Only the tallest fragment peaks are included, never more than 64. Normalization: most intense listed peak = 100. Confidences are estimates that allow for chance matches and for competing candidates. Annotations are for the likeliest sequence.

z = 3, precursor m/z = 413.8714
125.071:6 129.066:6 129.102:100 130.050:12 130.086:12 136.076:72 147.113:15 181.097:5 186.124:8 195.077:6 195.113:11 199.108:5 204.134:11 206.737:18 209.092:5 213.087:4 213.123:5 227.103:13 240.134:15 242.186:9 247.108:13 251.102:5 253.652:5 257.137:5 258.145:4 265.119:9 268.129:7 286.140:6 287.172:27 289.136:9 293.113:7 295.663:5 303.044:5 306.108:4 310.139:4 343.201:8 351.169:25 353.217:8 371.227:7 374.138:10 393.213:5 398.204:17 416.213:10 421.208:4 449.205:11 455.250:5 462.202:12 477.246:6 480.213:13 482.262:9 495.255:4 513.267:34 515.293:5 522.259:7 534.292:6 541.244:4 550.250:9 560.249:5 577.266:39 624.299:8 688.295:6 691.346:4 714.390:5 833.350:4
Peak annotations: 147.113 y1 +K, 204.134 y2 +G, 351.169 y3 +M[Oxidation], 480.213 y4 +E, 577.266 y5 +P, 289.136 y5^2, 242.186 b2 +LK, 371.227 b3 +E, 534.292 b4 +Y, 129.102 y1-H2O, 130.086 y1-NH3, 186.124 y2-H2O, 287.172 y3-CH4SO, 416.213 y4-CH4SO, 462.202 y4-H2O, 513.267 y5-CH4SO, 257.137 y5-CH4SO^2, 688.295 y6-H2O, 353.217 b3-H2O, 374.138 internal PEM[Oxidation], 421.208 internal KEY, 550.250 internal KEYE, 136.076 Imm-Y
Candidate: LKEYEPEM[Oxidation]GK
Probability: 99%
Next best: none in contention
Chemical formula: C54H86N12O19S
Calculated monoisotopic mass: 1238.5853 Da
Measured neutral mass: 1238.592 Da
Termini: one end was not made by the enzyme

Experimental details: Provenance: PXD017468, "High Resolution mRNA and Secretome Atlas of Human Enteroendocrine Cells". Taxon: Homo sapiens. Recorded for this sample: material: organoid conditioned medium; treatment: forskolin; dose: 10 µM; time: 24 h secretion after 5 days differentiation; extract: 10 kDa filtrate, endogenous peptides. Proteins were proteolysed with trypsin. Acquired on Q Exactive HF with HCD.